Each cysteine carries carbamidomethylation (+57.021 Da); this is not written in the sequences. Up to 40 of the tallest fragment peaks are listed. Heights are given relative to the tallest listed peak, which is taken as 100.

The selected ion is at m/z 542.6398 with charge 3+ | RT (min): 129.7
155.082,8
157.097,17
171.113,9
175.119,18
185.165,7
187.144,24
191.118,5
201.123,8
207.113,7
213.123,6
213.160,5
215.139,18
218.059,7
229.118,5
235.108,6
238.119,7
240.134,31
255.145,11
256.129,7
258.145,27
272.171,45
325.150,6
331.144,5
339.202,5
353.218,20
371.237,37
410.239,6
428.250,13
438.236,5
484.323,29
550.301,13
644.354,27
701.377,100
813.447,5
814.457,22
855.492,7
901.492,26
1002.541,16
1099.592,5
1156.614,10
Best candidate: GVTIVGPTSLGCIVPR
Estimated probability: 99%
Mods: only the fixed ones | Molecular formula: C71H124N20O21S | Species: Aquifex aeolicus | Precursor neutral mass: 1624.898 Da | Order not fixed by the main ion series: G1-V2, I4-V5
Identified fragments:
mz,ion
155.082,int(GP)
157.097,b2
171.113,int(LG)
175.119,y1
185.165,int(IV-CO)
187.144,int(TI-CO)
201.123,int(VT)
213.160,int(IV)
215.139,int(TI)
218.059,int(GC)
238.119,int(GPT-H2O)
240.134,b3-H2O
255.145,y2-NH3
256.129,int(GPT)
258.145,b3
272.171,y2
331.144,int(LGC)
353.218,b4-H2O
371.237,y3
484.323,y4
550.301,y10++
644.354,y5
701.377,y6
814.457,y7
901.492,y8
1002.541,y9
1099.592,y10
1156.614,y11

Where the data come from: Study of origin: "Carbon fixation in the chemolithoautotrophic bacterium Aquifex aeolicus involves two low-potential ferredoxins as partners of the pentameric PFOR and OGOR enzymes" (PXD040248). The specimen is from Aquifex aeolicus. The sample: strain: VF5; material: cells; medium: SME mineral medium with thiosulfate under H2/CO2; time: late exponential phase; extract: total protein extract (5% SDS), S-Trap digestion. Enzymatic digestion was performed using trypsin. Fragment spectra were generated by HCD and measured on Q Exactive.